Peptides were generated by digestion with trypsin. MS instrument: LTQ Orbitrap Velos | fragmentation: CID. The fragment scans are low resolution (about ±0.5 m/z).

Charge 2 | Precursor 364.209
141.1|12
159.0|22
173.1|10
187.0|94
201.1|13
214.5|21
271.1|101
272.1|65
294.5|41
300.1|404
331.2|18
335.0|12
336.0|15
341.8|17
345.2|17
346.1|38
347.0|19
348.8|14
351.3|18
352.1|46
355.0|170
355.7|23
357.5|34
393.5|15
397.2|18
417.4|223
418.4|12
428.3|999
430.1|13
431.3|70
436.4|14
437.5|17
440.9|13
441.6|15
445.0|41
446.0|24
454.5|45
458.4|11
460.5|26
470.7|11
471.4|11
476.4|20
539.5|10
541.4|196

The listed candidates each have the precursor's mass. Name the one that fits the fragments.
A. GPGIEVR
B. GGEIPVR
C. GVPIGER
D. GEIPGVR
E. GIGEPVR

D. b and y ions matched to peaks: 2 for A, 3 for B, 1 for C, 10 for D and 3 for E.

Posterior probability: 98%
Fragment ions:
y4: 428.3
y5: 541.4
y5++: 271.1
b2: 187.0
b3: 300.1
a2: 159.0
precursor-H2O++: 355.0